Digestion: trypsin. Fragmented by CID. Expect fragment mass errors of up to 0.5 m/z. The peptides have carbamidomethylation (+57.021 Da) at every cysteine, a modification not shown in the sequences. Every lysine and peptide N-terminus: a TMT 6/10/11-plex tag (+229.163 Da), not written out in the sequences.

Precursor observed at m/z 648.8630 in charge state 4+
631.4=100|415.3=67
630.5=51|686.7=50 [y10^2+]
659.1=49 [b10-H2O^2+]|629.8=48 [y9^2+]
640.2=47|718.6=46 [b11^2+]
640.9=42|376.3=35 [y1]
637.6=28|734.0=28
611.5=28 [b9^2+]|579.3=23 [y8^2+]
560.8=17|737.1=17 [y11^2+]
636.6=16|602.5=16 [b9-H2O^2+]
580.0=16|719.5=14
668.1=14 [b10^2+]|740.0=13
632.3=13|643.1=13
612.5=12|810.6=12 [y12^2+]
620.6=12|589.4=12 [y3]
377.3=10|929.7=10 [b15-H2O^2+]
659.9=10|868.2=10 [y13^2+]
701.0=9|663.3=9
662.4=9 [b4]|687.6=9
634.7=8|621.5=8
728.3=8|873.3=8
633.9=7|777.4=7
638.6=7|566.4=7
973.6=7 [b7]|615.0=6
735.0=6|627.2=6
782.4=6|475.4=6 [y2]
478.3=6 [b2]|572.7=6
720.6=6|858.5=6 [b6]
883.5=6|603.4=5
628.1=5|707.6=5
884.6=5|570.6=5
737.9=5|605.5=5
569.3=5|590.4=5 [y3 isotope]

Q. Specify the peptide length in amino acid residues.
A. Residues: 19.

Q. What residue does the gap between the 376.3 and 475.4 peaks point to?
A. The step is 99.1; valine (V) has residue mass 99.1 and matches it.

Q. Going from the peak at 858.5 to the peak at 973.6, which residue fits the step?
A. Here the gap is 115.1, a match for aspartate (D) with its residue mass of 115.0.

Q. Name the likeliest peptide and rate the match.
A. FTPSPVDFTITPETLQNVK, 99%

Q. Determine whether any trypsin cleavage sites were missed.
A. No missed cleavages.